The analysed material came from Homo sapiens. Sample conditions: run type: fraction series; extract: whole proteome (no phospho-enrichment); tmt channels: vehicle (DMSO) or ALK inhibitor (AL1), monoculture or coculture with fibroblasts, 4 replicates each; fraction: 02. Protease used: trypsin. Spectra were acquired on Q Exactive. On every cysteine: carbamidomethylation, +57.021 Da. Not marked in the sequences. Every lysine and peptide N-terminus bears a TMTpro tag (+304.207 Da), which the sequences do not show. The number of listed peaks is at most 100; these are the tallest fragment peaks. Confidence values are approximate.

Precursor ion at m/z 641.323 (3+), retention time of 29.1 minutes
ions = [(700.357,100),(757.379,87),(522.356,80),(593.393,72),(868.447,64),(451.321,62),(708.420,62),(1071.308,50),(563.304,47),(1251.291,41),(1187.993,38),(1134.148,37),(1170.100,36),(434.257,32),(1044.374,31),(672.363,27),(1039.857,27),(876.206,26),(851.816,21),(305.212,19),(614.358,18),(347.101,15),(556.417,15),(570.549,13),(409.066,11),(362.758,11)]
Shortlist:
* EEHGPEACDAAK (near certain, 99%)
Share of listed intensity explained: 64%; Protein's organism: Homo sapiens; Order not fixed by the main ion series: P5-A7
Peak assignments: b3 = 700.36; b4 = 757.38; y2 = 522.36; y3 = 593.39; y5 = 868.45; y1 = 451.32; y4 = 708.42; b2 = 563.30; b1 = 434.26; a3 = 672.36; cleaved tag = 305.21; ACD internal = 347.10